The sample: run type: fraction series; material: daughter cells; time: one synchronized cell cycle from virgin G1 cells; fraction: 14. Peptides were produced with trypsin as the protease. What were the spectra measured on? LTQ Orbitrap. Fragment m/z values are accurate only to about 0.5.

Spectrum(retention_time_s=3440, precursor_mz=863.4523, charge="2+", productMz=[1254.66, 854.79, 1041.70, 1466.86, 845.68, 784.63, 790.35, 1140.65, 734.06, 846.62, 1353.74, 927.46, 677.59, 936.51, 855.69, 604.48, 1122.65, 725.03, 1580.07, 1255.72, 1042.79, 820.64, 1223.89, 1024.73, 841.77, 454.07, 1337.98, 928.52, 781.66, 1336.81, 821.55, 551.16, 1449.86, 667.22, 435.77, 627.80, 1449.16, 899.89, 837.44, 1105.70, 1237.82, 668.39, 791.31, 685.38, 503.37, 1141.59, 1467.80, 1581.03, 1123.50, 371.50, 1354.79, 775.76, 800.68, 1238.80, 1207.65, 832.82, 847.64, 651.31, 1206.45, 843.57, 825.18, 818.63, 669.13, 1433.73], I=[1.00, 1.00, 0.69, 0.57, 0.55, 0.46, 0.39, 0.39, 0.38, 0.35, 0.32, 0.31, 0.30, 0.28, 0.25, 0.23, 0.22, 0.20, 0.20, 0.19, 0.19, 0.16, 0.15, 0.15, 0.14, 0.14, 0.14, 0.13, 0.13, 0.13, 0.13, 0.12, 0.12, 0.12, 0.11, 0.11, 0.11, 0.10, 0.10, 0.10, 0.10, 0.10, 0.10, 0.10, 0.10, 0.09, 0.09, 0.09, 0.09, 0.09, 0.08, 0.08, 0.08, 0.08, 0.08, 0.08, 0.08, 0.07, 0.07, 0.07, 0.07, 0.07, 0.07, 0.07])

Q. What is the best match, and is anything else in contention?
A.
  SATIVNVNHWTNELK | near certain, 99%

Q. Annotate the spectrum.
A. y4 (503.37); y5 (604.48); y10(2+) (627.80); y11(2+) (677.59); b7 (685.38); y12(2+) or b13(2+) (734.06); y13(2+) (784.63); y6 (790.35); y6 13C (791.31); precursor-18(2+) (854.79); y7 (927.46); y7 13C (928.52); b9 (936.51); y8 (1041.70); y8 13C (1042.79); b10-17 (1105.70); b10 (1122.65); b10 13C (1123.50); y9 (1140.65); y9 13C (1141.59); b11-17 (1206.45); b11 (1223.89); y10 (1254.66); y10 13C (1255.72); y11-17 (1336.81); y11 (1353.74); y11 13C (1354.79); y12-17 or b13-17 (1449.86); y12 (1466.86); y12 13C (1467.80); b14 (1580.07); b14 13C (1581.03)